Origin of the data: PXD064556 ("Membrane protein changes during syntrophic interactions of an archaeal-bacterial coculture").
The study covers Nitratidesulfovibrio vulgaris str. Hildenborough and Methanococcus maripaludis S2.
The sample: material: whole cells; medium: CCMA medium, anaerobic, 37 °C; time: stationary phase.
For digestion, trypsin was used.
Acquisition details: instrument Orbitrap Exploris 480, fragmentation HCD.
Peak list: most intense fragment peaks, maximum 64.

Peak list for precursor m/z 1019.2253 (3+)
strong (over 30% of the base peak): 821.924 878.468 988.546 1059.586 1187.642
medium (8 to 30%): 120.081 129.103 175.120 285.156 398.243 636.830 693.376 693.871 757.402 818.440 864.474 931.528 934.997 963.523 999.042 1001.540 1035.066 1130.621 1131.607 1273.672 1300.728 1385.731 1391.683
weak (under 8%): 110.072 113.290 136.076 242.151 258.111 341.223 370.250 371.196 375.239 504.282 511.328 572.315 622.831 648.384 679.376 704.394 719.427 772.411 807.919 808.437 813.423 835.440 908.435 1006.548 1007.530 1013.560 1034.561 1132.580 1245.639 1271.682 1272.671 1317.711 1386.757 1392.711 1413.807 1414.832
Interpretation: VANLIHAWTHEIQELLGAAGINSIESLR
Chance of being right: 99%
Modified residues: none | Molecular formula: C136H219N39O41 | Monoisotopic mass: 3054.6251 Da | Precursor error: +9.5 ppm | Explained intensity: 76% | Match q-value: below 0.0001 | Stretches of unproven order: V1-N3, W8-T9, S23-I24, S26-L27
Interpreted peaks: b14++ = 821.924 | y12+ = 1187.642 | y9+ = 988.546 | b15++ = 878.468 | y10+ = 1059.586 | y13+ = 1300.728 | b13++ = 757.402 | b11++ = 636.830 | b17++ = 963.523 | y11+ = 1130.621 | y7+ = 818.440 | b16++ = 934.997 | b4+ = 398.243 | b12++ = 693.376 | b3+ = 285.156 | b18++ = 999.042 | y1+ = 175.120 | b12+ = 1385.731 | b19++ isotope = 1035.066 | y8+ = 931.528 | b6+ = 648.384 | b7+ = 719.427 | b11+ = 1272.671 | y6+ = 704.394 | int. EIQ = 371.196 | prec-NH3+++ = 1013.560 | b9+ = 1006.548 | a4+ = 370.250 | y14+ = 1413.807 | int. IQ = 242.151 | b14-NH3++ = 813.423 | int. QE = 258.111 | H immonium = 110.072 | b5+ = 511.328 | y3+ = 375.239 | b19++ = 1034.561 | b10++ = 572.315 | y4+ = 504.282 | int. NLI = 341.223